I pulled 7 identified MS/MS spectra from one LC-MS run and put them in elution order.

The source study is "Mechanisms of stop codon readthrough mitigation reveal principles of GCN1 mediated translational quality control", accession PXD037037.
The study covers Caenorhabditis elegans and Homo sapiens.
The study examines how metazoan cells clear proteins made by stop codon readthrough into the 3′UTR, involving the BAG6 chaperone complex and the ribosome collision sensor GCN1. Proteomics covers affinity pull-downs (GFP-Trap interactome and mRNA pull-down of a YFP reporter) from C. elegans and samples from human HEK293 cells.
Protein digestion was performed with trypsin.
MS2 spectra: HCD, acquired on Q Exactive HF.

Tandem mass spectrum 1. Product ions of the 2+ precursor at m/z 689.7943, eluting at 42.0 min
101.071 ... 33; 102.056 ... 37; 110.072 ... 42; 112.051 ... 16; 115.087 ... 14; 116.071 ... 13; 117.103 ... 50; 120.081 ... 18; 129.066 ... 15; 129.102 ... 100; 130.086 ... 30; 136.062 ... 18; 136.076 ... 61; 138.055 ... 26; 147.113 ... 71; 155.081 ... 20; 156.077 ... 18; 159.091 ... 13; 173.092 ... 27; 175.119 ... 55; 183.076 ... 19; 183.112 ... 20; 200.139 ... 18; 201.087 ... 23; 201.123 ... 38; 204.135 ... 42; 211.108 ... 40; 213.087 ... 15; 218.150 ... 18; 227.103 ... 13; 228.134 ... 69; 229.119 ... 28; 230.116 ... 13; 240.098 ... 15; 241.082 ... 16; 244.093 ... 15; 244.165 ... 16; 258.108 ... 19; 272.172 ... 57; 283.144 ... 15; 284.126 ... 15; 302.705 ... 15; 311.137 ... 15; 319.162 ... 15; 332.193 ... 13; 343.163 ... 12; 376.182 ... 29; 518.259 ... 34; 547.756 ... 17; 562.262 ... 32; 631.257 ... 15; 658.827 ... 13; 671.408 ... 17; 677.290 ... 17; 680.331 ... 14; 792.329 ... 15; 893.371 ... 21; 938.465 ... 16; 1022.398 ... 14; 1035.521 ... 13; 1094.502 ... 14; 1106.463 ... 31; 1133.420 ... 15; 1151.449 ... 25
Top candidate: VQEETDDWGDGK
How sure: high
Modified residues: none
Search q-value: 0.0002
Source protein: E3 UFM1-protein ligase 1 homolog (ufl-1, Q17750)
Taxon: Caenorhabditis elegans
Annotation:
101.071  Q immonium
102.056  E immonium
129.102  y1-H2O
130.086  y1-NH3
147.113  y1
159.091  W immonium
200.139  a2
204.135  y2
211.108  b2-NH3
228.134  b2
319.162  y3
376.182  y4
562.262  y5
631.257  y11-H2O^2
677.290  y6
893.371  y8
1022.398  y9
1151.449  y10

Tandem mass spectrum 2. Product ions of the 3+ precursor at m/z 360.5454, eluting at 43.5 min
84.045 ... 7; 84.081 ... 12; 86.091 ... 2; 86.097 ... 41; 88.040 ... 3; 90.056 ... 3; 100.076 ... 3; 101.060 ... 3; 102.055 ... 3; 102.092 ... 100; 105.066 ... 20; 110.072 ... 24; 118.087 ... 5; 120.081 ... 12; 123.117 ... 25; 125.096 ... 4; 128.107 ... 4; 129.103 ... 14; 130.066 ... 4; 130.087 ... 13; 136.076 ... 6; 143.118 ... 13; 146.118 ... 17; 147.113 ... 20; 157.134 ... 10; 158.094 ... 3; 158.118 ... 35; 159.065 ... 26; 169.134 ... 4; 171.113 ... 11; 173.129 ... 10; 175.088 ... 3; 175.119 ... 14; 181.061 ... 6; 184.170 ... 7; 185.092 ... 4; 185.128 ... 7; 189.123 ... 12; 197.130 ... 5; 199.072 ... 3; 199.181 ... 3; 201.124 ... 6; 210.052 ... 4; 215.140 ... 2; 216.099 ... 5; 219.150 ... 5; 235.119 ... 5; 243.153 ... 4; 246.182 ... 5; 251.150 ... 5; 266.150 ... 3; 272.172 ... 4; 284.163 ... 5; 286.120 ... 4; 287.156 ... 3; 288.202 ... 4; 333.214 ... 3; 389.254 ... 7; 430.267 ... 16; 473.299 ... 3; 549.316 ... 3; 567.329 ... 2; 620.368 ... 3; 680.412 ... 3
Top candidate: SQALLHPSVK
How sure: high
Modified residues: none
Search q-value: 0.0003
Source protein: Probable ADP-dependent glucokinase (C50D2.7, Q86S40)
Taxon: Caenorhabditis elegans
Annotation:
84.045  Q-NH3 immonium
84.081  K-NH3 immonium
86.097  L/I immonium
110.072  H immonium
129.103  y1-H2O
130.087  y1-NH3
147.113  y1
199.072  b2-NH3
216.099  b2
246.182  y2
284.163  y5^2
333.214  y3
430.267  y4
549.316  y5-H2O
567.329  y5
680.412  y6

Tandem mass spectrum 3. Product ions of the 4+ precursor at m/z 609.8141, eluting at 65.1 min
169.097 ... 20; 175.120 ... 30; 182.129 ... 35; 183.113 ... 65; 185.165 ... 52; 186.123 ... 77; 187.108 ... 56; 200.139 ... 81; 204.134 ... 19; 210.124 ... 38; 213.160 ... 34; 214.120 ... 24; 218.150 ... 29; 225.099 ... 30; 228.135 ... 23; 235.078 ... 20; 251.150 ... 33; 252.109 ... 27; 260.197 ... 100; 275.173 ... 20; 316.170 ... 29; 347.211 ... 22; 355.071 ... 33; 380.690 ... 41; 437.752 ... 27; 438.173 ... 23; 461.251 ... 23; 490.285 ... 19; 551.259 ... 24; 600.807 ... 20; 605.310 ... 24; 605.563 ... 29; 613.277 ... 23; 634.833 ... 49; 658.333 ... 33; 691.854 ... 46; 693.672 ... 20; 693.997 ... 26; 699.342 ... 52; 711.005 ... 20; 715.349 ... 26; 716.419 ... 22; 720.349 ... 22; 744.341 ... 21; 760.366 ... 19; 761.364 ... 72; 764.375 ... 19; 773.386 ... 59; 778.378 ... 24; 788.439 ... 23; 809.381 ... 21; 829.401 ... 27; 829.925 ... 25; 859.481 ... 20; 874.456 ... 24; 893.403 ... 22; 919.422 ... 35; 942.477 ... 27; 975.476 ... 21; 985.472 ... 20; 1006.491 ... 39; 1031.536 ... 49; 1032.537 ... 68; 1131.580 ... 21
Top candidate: QVIHNGEIYNHQELRDTELK
How sure: high
Modified residues: none
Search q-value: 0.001
Source protein: Asparagine synthetase [glutamine-hydrolyzing] (asns-2, Q21463)
Taxon: Caenorhabditis elegans
Annotation:
185.165  internal VI-CO
200.139  a2
210.124  b2-H2O
213.160  internal VI
228.135  b2
251.150  internal IH
252.109  internal HN
260.197  y2
316.170  b6-H2O^2
380.690  b7-H2O^2
437.752  y7^2
438.173  internal HNGE
461.251  b4-NH3
490.285  y4
605.310  y5
605.563  prec-NH3^4
634.833  y10^2
691.854  y11^2
699.342  y17^3
760.366  b7-H2O
761.364  b7-NH3
764.375  y12-H2O^2
773.386  y12^2
778.378  b7
829.401  b14-H2O^2
829.925  y13^2

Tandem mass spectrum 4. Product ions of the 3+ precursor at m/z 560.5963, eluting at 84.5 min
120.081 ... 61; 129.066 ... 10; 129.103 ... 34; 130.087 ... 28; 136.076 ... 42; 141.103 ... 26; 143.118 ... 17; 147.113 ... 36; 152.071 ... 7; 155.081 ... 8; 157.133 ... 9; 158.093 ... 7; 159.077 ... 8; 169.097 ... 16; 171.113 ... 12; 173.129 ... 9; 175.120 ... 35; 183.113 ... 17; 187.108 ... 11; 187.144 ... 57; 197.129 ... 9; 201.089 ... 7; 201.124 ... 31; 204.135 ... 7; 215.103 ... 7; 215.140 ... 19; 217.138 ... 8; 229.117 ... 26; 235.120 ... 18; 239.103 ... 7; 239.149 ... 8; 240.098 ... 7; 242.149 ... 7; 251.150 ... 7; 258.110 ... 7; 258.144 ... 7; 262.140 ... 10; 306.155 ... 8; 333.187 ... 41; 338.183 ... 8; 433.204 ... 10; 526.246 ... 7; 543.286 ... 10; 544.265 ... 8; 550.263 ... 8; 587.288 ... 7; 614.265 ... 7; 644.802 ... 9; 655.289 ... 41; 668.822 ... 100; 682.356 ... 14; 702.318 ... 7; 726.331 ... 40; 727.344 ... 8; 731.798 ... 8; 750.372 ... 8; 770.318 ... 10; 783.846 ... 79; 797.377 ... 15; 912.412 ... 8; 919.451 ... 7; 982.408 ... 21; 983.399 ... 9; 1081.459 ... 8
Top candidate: IDDVRVPDDERMGY
How sure: high
Modified residues: none
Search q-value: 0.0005
Source protein: T-complex protein 1 subunit epsilon (cct-5, P47209)
Taxon: Caenorhabditis elegans
Annotation:
136.076  Y immonium
201.124  a2
229.117  b2
239.103  y2
526.246  y4
655.289  y5
668.822  y11^2
726.331  y12^2
770.318  y6
783.846  y13^2
982.408  y8
1081.459  y9

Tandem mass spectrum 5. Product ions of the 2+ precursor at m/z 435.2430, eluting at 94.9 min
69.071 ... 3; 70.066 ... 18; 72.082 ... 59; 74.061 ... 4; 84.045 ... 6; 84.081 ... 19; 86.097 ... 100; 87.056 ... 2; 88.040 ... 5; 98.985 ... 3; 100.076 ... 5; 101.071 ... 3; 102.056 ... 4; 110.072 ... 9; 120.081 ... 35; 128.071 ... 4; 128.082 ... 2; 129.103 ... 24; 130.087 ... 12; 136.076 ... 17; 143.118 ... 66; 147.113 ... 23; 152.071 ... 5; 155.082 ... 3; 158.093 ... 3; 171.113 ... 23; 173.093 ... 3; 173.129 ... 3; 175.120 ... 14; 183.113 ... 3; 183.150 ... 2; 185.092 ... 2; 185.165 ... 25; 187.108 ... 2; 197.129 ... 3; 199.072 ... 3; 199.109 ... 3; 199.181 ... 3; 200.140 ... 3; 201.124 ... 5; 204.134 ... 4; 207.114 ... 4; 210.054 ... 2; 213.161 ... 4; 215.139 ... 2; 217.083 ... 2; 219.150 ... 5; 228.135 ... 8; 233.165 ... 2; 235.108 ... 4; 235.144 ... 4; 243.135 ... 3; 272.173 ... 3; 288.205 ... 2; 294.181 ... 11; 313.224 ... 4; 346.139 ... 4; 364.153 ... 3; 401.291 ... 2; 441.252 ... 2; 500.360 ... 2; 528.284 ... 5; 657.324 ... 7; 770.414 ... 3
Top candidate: VIESFFK
How sure: high
Modified residues: none
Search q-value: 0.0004
Source protein: UBR-type domain-containing protein (ubr-4, A0A0S4XR36)
Taxon: Caenorhabditis elegans
Annotation:
72.082  V immonium
84.045  E-H2O immonium
84.081  K-NH3 immonium
86.097  L/I immonium
102.056  E immonium
120.081  F immonium
129.103  y1-H2O
130.087  y1-NH3
147.113  y1
185.165  a2
199.072  internal ES-H2O
207.114  internal SF-CO
213.161  b2
215.139  internal IE-CO
217.083  internal ES
235.108  internal SF
243.135  internal IE
294.181  y2
346.139  internal ESF-H2O
364.153  internal ESF
441.252  y3
528.284  y4
657.324  y5
770.414  y6

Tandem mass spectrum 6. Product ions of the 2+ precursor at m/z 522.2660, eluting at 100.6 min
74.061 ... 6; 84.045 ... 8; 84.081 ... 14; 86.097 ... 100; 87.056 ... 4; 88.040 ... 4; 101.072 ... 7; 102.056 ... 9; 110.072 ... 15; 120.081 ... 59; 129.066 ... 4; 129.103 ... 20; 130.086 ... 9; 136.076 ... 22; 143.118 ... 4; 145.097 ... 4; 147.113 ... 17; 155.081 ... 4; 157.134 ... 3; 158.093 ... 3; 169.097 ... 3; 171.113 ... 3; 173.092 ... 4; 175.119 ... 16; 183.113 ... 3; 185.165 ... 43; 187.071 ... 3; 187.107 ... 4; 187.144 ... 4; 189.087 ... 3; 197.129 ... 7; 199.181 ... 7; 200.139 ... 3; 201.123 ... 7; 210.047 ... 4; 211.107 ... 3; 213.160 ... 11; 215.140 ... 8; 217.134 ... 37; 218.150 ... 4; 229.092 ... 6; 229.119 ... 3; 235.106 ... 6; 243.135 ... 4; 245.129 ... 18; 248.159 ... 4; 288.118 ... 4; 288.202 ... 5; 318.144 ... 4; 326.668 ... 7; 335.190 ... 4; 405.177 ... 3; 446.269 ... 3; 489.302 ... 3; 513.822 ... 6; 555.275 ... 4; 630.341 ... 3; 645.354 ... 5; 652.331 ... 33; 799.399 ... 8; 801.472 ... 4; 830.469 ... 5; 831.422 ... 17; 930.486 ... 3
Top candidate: FPFPGYSTK
How sure: high
Modified residues: none
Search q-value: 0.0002
Source protein: ABC transporter domain-containing protein (abt-4, Q9TXV8)
Taxon: Caenorhabditis elegans
Annotation:
74.061  T immonium
84.081  K-NH3 immonium
120.081  F immonium
129.103  y1-H2O
130.086  y1-NH3
136.076  Y immonium
147.113  y1
217.134  a2
245.129  b2
248.159  y2
318.144  internal PGY
326.668  y6^2
335.190  y3
405.177  internal PGYS
555.275  y5
652.331  y6
799.399  y7

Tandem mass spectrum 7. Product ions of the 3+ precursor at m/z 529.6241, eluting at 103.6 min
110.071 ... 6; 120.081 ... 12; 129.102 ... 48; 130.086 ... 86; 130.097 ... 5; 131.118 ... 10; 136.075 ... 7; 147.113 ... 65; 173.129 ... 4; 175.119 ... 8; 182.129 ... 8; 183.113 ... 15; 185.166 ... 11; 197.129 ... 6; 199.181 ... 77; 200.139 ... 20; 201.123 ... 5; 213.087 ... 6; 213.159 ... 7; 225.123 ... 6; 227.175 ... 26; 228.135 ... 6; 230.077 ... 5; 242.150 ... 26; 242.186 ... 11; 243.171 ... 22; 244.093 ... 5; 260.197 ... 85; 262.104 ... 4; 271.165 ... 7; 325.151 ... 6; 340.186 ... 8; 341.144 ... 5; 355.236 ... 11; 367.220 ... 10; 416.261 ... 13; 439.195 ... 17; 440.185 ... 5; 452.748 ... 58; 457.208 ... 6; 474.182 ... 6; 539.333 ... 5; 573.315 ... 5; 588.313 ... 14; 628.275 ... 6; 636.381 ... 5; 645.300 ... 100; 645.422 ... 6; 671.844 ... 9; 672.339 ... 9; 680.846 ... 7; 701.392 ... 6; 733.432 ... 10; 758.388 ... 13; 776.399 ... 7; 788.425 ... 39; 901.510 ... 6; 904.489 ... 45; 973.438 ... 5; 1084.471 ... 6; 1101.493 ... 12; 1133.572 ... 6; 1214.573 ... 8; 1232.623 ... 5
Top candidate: ILQVNDPREFDLK
How sure: high
Modified residues: none
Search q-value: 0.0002
Source protein: Calponin-homology (CH) domain-containing protein (fln-1, U4PBJ9)
Taxon: Caenorhabditis elegans
Annotation:
120.081  F immonium
129.102  y1-H2O
130.086  y1-NH3
147.113  y1
199.181  a2
200.139  internal QV-CO
213.087  internal DP
227.175  b2
228.135  internal QV
230.077  internal ND
242.150  internal LQ
242.186  y2-H2O
243.171  y2-NH3
260.197  y2
355.236  b3
452.748  y7^2
645.300  internal PREFD
671.844  y11-H2O^2
672.339  y11-NH3^2
680.846  y11^2
758.388  internal PREFDL
904.489  y7
1232.623  y10